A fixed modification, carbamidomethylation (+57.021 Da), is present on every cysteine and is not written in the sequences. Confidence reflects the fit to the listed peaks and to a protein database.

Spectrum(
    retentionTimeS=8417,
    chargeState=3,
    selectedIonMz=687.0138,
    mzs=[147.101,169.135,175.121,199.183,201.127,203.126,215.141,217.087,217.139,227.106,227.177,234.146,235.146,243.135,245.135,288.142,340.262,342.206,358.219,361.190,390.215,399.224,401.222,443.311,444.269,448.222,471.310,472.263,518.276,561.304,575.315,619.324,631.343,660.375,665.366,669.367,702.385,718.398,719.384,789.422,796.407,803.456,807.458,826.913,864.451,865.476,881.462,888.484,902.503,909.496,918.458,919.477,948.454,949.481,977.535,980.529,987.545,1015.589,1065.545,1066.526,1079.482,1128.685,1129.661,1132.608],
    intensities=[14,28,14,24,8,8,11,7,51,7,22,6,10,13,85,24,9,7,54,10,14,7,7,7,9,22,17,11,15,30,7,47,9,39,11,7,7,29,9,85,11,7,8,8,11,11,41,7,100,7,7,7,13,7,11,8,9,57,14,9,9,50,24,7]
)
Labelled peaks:
ion	m/z
y1	175.121
a2	215.141
b2	243.135
y4	390.215
y5	518.276
y6	619.324
b6	631.343
y7	718.398
y8	881.462
b9	948.454
y9	980.529
Possible peptides:
1. LEGFALMADMVYVTQSAGR: secure
Modifications: none; Chemical formula: C90H143N23O28S2; Explained intensity: 17%; Cleavages seen: 10 of 18; Protein: U5 small nuclear ribonucleoprotein 200 kDa helicase (SNRNP200, O75643); Position in protein: 1072-1090; Residues the ladder does not order: L1-E2, G3-L6, M7-D9, S16-G18
Another precursor seems to contribute: LMLLLEVISGER, charge 2, m/z 686.91; its peaks: b2 245.135, b3 358.219, y3 361.190, y4 448.222, b4 471.310, y5 561.304, y6 660.375, y7 789.422, y8 902.503, y9 1015.589, y10 1128.685

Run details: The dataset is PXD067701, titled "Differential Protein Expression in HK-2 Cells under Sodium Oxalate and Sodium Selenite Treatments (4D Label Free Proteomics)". In terms of species, the sample is from Homo sapiens. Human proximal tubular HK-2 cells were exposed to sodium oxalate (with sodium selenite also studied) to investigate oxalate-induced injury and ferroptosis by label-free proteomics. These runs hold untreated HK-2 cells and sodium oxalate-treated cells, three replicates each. Experimental condition: strain: HK-2; material: cells; treatment: sodium oxalate. The peptides result from digestion with trypsin. Recorded with HCD fragmentation (instrument: Q Exactive).